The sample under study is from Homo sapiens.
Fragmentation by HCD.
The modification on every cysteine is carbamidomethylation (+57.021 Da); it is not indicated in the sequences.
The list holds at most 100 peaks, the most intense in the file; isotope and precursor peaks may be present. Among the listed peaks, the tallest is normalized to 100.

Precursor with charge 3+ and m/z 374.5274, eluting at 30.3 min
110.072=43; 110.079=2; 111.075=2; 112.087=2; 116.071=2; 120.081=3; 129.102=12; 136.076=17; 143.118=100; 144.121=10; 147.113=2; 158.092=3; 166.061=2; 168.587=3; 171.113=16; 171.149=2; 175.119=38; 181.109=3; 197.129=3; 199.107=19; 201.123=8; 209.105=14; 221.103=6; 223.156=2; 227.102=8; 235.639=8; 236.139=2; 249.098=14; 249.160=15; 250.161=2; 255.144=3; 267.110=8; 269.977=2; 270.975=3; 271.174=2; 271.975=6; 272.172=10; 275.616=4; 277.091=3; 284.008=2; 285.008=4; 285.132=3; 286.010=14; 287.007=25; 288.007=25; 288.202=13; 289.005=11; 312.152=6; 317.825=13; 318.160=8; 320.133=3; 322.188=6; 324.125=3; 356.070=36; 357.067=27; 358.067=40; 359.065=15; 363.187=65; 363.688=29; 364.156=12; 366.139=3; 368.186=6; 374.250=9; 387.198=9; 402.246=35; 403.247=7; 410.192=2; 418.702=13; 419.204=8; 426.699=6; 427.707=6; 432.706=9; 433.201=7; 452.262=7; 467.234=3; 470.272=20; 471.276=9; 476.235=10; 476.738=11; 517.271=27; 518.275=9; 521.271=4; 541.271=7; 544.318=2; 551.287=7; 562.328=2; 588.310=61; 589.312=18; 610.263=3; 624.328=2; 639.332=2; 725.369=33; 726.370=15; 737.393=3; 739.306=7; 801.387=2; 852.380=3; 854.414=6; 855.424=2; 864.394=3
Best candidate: GIPEHADNLR
Est. probability: 0.99
Modifications: none
Precursor error: -1.9 ppm
Bond coverage: 8 of 9
What each peak is: y(1) 175.119, y(2) 288.202, y(3) 402.246, y(4) 517.271, y(5) 588.310, y(6) 725.369, y(6)++ 363.187, y(7) 854.414, y(8)++ 476.235, y(8)+++ 317.825, b(2) 171.113, y(1)-NH3 158.092, y(2)-NH3 271.174, y(7)-H2O++ 418.702, y(8)-H2O++ 467.234, a(2) 143.118, internal PE-CO 199.107, internal PE 227.102, internal EH-H2O 249.098, internal EH 267.110, imm(H) 110.072, imm(R-NH3) 112.087, imm(H) iso1 111.075, a(2) iso1 144.121, y(8)+++ iso1 318.160, y(6)++ iso1 363.688, y(3) iso1 403.247, y(7)-H2O++ iso1 419.204, y(8)++ iso1 476.738, y(4) iso1 518.275, y(5) iso1 589.312, y(6) iso1 726.370, y(7) iso1 855.424